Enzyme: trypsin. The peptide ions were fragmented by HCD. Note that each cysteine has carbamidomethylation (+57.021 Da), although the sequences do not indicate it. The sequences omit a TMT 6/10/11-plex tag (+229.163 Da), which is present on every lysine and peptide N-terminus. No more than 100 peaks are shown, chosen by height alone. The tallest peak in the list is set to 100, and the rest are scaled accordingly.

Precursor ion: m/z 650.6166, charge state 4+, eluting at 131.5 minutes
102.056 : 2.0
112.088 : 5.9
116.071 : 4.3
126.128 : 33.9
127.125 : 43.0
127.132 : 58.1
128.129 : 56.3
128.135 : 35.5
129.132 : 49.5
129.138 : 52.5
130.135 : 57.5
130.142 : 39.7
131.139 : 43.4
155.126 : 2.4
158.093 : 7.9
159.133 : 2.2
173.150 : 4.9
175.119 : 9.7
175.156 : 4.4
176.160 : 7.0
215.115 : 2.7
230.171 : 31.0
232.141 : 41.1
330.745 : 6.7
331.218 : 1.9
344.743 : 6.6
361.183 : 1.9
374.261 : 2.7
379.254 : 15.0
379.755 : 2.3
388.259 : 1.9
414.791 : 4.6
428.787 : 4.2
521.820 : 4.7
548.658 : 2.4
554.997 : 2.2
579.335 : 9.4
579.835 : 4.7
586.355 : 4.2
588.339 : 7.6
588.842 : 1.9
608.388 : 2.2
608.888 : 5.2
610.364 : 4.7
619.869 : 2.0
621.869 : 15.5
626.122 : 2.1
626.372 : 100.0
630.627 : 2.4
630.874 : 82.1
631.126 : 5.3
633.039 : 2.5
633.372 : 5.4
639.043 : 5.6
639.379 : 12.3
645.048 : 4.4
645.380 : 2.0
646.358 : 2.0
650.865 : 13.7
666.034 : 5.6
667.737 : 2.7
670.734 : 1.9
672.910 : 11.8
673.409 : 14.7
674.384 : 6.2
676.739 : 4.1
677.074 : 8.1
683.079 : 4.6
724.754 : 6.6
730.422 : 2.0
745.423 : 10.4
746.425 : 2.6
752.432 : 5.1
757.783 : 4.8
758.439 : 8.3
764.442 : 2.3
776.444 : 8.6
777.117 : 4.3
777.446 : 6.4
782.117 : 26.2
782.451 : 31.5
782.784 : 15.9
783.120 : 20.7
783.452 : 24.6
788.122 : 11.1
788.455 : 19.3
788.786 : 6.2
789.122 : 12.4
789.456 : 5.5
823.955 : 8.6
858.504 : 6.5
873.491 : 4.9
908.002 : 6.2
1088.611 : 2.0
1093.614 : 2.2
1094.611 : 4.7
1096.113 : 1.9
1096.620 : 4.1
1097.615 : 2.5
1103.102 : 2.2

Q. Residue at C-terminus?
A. Arginine (R)

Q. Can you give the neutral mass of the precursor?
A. Subtract 1.00728 from the m/z and multiply the result by 4: 2598.437 Da.

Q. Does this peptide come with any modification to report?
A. Yes. Modification entry: phosphorylation on S3.

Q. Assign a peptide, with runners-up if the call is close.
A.
1) TKS[Phospho]VGEDEKLASLLEGR [99%]

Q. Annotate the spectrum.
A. {"127.132": "tag reporter", "130.135": "tag reporter", "128.129": "tag reporter", "129.138": "tag reporter", "129.132": "tag reporter", "131.139": "tag reporter", "127.125": "tag reporter", "232.141": "y2", "130.142": "tag reporter", "128.135": "tag reporter", "126.128": "tag reporter", "230.171": "cleaved tag", "379.254": "b3-98^2+", "673.409": "y10^2+ M+1", "672.910": "y10^2+", "745.423": "y7", "175.119": "y1", "579.335": "b7-98^2+", "158.093": "y1-17", "344.743": "b2^2+", "858.504": "y8", "674.384": "y6", "112.088": "imm R-17", "579.835": "b7-98^2+ M+1", "521.820": "b6-98^2+", "428.787": "b4-98^2+", "215.115": "y2-17", "746.425": "y7 M+1", "379.755": "b3-98^2+ M+1", "608.388": "y9^2+", "626.122": "p-98^4+", "730.422": "y11^2+", "646.358": "p-17^4+", "102.056": "imm E", "331.218": "b1", "361.183": "y3"}

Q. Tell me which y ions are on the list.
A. y1, y2, y3, y6, y7, y8, y9, y10 and y11.

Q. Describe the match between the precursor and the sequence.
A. +5.2 ppm, based on a calculated m/z of 650.6132.

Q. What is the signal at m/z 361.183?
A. The ion observed at m/z 361.183 is y3. It represents the last 3 residues (EGR), charge 1+.